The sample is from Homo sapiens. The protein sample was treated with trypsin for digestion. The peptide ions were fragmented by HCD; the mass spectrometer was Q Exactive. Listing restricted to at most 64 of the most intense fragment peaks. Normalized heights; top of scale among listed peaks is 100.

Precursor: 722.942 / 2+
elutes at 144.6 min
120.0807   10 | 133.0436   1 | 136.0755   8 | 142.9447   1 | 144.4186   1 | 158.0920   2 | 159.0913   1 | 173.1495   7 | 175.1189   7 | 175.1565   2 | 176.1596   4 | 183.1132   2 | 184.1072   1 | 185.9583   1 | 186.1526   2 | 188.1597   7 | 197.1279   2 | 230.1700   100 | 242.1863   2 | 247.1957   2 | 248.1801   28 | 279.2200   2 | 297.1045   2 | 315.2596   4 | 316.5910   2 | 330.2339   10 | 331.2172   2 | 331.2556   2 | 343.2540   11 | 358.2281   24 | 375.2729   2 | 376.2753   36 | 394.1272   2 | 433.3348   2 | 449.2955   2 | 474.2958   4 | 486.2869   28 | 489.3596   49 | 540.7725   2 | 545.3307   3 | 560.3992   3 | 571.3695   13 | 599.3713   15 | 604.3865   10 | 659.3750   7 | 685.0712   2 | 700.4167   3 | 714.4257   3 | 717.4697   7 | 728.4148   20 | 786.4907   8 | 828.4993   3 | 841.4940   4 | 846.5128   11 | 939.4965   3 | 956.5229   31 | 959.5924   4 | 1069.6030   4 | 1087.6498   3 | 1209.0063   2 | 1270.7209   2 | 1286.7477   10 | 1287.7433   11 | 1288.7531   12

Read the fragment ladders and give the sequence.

Charge 2+ and m/z 722.942 put the neutral mass of the precursor at 1443.869 Da.

Start at 19.018 (water plus a proton) and follow the y series from the C-terminus:
y1 376.2753: +357.2575 = K(+229.16)
y2 489.3596: +113.0843 = L/I
y3 604.3865: +115.0269 = D
y4 717.4697: +113.0832 = L/I
y5 846.5128: +129.0431 = E
y6 959.5924: +113.0796 = L/I
y7 1087.6498: +128.0574 = Q
The gap from the last y ion to the whole peptide (MH+) is 357.23, which corresponds to Q with the terminal +229.16

The b series is read from the N-terminus and starts from a proton (1.007):
b1 358.2281: +357.2208 = Q with the terminal +229.16
b2 486.2869: +128.0588 = Q
b3 599.3713: +113.0844 = L/I
b4 728.4148: +129.0435 = E
b5 841.4940: +113.0792 = L/I
b6 956.5229: +115.0289 = D
b7 1069.6030: +113.0801 = L/I
What is left from the last b ion to MH+ less water: 357.26 = K(+229.16)

The sequence assigned to this spectrum is (+229.16)-QQIELDLK(+229.16), and its computed mass is 1443.870 Da. The ladders do not distinguish L from I.

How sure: near certain
Peak assignments: 230.1700 intact tag; 330.2339 a1; 358.2281 b1; 376.2753 y1; 486.2869 b2; 489.3596 y2; 599.3713 b3; 604.3865 y3; 700.4167 a4; 714.4257 precursor-NH3^2; 717.4697 y4; 728.4148 b4; 828.4993 y5-H2O; 841.4940 b5; 846.5128 y5; 939.4965 b6-NH3; 956.5229 b6; 959.5924 y6; 1069.6030 b7; 1087.6498 y7